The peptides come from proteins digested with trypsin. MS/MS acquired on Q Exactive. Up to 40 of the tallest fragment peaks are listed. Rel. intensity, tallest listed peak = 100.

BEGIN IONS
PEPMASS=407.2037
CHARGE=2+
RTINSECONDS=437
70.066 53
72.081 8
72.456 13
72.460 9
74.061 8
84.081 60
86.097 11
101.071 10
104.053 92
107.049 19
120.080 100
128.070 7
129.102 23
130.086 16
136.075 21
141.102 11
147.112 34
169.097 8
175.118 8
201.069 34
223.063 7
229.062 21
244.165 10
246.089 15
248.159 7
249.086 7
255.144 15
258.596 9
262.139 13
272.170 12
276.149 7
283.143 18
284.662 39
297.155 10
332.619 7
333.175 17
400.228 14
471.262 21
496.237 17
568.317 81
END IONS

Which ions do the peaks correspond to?
175.118 y1 +R
272.170 y2 +P
400.228 y3 +Q
471.262 y4 +A
568.317 y5 +P
284.662 y5 2+
246.089 b2 +MN
255.144 y2-NH3
276.149 y5-NH3 2+
229.062 b2-NH3
141.102 PA-CO internal
169.097 PA internal
297.155 PAQ internal
70.066 imm(P)
101.071 imm(Q)
104.053 imm(M)

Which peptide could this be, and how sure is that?
MNPAQPR
Probability: 99%

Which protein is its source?
Putative Universal stress protein (NITMOv2_3828, A0A0K2GHW2), residues 1 to 7.

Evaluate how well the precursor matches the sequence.
Taking 407.2054 as the calculated m/z, the error equals -4.2 ppm.

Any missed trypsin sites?
No, none.